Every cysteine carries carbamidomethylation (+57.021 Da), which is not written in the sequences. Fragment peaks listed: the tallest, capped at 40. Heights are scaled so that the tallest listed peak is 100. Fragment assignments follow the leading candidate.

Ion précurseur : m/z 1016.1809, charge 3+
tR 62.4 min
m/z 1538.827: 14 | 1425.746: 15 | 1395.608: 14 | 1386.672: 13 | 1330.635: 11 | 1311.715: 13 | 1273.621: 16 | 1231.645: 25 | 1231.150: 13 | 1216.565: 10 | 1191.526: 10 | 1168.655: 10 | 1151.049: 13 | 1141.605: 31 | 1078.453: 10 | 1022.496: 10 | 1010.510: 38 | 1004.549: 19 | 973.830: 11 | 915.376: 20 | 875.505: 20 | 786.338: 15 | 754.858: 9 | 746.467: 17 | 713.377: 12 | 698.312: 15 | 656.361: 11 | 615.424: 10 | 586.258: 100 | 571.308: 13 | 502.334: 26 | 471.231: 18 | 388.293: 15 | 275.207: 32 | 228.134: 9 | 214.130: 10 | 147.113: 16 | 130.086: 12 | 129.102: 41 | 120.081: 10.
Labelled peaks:
m/z 147.11: y(1)
m/z 275.21: y(2)
m/z 388.29: y(3)
m/z 502.33: y(4)
m/z 615.42: y(5)
m/z 746.47: y(6)
m/z 875.51: y(7)
m/z 1004.55: y(8)
m/z 1141.61: y(9)
m/z 571.31: y(9)(2+)
m/z 1311.72: y(11)
m/z 656.36: y(11)(2+)
m/z 1425.75: y(12)
m/z 713.38: y(12)(2+)
m/z 1538.83: y(13)
m/z 1231.15: y(21)(2+)
m/z 214.13: b(2)
m/z 471.23: b(4)
m/z 586.26: b(5)
m/z 786.34: b(7)
m/z 915.38: b(8)
m/z 1078.45: b(9)
m/z 1191.53: b(10)
m/z 1395.61: b(12)
m/z 698.31: b(12)(2+)
m/z 754.86: b(13)(2+)
m/z 1151.05: b(20)(2+)
m/z 1216.57: b(21)(2+)
m/z 1386.67: b(24)(2+)
m/z 129.10: y(1)-18
m/z 130.09: y(1)-17
m/z 1010.51: prec-17(3+)
m/z 228.13: LN internal
m/z 120.08: imm. F
m/z 1231.65: y(21)(2+) iso1
Call: GRQEDAEEYLGFILNGLHEEMLNLKK
Est. probability: 99%
Modified residues: none | Theoretical neutral mass: 3045.5230 Da | Intensity explained: 92% | Bonds covered: 20 of 25 | Source protein: Ubiquitin carboxyl-terminal hydrolase 10 (USP10, Q14694) | Location: 519-544 | Taxon: Homo sapiens | Residues the ladder does not order: G1-R2, Q3-E4, A6-E7, G11-F12, G16-L17

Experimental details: Taxonomy: Homo sapiens. The digesting enzyme was trypsin. Fragmented using HCD.